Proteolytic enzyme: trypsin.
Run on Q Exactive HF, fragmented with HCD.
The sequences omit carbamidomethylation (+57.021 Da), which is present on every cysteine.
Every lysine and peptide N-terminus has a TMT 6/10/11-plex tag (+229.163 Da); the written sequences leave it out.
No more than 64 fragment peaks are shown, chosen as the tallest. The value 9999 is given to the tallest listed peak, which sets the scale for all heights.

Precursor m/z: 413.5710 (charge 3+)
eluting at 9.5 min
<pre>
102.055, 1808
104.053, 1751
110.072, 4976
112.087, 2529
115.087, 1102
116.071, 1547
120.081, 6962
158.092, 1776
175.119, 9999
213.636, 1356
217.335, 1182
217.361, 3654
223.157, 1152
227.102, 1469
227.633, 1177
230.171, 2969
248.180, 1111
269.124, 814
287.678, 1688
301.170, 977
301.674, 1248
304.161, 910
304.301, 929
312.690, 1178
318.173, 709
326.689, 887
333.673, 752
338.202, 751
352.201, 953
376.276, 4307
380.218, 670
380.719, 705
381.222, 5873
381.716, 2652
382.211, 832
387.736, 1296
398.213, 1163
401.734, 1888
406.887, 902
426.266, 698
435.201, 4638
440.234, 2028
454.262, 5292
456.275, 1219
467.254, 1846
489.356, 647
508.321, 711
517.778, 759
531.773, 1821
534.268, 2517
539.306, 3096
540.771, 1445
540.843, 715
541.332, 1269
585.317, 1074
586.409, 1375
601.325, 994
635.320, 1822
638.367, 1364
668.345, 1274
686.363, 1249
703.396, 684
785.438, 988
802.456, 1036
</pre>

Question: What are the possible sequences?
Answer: SHFVVHQR, probability 0.98

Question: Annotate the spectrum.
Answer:
  110.072 immonium H
  112.087 immonium R-17
  120.081 immonium F
  158.092 y1-17
  175.119 y1
  227.633 b2^2
  230.171 cleaved tag
  301.170 b3^2
  426.266 a2
  440.234 y3
  454.262 b2
  539.306 y4
  601.325 b3
  638.367 y5
  785.438 y6

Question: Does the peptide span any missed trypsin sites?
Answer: There are none.

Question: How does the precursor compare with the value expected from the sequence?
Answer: Calculation gives m/z 413.5700, hence an error of +2.3 ppm.

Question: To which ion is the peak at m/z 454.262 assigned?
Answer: m/z 454.262 is b2: the first 2 residues (SH), charge 1+.

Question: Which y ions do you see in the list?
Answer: y1, y3, y4, y5 and y6.